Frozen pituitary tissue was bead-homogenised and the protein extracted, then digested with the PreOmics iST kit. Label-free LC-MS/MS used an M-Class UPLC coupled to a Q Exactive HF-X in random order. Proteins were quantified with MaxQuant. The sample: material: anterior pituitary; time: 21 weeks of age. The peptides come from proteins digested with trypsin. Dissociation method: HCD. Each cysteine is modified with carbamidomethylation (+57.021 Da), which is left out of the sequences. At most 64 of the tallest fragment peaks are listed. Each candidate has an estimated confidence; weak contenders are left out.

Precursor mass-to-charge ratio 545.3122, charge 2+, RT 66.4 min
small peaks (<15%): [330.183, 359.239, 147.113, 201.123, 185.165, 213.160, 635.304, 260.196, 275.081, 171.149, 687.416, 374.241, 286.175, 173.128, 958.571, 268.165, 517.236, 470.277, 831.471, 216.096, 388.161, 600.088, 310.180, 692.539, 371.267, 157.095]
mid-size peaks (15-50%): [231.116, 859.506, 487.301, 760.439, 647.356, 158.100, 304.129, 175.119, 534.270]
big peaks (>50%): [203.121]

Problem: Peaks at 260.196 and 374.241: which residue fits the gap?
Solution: The two peaks differ by 114.045; this matches asparagine (N), residue mass 114.043.

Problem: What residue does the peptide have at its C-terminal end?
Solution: Lysine, K.

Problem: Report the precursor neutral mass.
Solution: First m/z − 1.00728, then × 2: 1088.610 Da.

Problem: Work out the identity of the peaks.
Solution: y1 +K at 147.113, y2 +L at 260.196, y3 +N at 374.241, y4 +C at 534.270, y5 +L at 647.356, y6 +L at 760.439, y7 +V at 859.506, y8 +V at 958.571, b2 +MV at 231.116, b3 +V at 330.183, a2 at 203.121, internal VL-28 at 185.165, internal VL at 213.160, internal CN at 275.081, internal LCN at 388.161

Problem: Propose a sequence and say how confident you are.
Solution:
1. MVVLLCNLK: confident

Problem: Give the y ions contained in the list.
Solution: y1, y2, y3, y4, y5, y6, y7 and y8.

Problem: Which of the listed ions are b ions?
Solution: b2 and b3.

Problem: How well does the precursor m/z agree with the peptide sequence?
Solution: m/z calculated: 545.3116. Resulting error: +1.1 ppm.